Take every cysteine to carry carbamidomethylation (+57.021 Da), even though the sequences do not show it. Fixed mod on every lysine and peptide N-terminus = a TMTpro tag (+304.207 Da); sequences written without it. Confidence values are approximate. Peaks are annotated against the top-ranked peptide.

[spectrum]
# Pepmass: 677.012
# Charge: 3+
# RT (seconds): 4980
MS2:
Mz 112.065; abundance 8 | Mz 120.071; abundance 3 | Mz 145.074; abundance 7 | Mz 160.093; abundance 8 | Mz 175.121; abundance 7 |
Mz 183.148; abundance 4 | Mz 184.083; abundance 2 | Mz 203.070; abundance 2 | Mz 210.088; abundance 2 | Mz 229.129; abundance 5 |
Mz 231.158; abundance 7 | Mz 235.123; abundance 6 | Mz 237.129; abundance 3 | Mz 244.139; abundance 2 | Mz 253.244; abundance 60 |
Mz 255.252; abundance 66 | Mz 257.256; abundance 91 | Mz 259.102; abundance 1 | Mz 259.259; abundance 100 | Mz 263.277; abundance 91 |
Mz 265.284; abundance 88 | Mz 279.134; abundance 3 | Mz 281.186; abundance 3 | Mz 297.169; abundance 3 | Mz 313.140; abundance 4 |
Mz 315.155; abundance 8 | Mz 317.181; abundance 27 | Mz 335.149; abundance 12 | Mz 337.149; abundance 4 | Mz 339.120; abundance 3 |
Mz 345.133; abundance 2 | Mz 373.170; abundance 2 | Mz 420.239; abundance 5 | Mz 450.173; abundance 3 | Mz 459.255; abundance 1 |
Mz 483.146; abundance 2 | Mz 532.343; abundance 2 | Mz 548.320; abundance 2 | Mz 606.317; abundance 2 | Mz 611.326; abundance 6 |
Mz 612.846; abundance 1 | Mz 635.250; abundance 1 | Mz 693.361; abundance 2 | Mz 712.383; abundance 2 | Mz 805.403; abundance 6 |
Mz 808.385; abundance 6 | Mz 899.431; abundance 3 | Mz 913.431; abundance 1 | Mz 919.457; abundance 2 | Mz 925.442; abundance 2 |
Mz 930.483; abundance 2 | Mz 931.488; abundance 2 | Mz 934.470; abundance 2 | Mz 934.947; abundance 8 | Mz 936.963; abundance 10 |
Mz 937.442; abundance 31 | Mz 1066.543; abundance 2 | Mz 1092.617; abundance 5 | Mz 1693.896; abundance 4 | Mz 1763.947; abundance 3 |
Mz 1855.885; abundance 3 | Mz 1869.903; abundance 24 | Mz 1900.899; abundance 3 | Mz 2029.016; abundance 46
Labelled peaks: y1 at 175.12, y2 at 335.15, y3 at 450.17, y6 at 1092.62, y7^2+ at 611.33, y10^2+ at 805.40, b1 at 420.24, b2 at 606.32, b3 at 693.36, b4 at 808.39, b10-NH3^2+ at 919.46
Sequence: DWSDEPIKDCR (90%)
Modifications: only the fixed ones; Formula: C75[13C]14H139N19[15N]4O28S; Explained intensity: 7%; Cleavages seen: 8 of 10; Precursor neutral mass: 2028.014 Da; Order not fixed by the main ion series: P6-K8

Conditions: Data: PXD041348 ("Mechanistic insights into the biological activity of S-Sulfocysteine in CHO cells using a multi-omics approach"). Organism(s): Cricetulus griseus. Recorded for this sample: run type: fraction series; strain: CHO-K1 GS; material: cells; extract: tryptic peptides, high pH reversed-phase fraction; fraction: fraction 2. The proteins were cleaved with trypsin. Spectra from timsTOF Pro.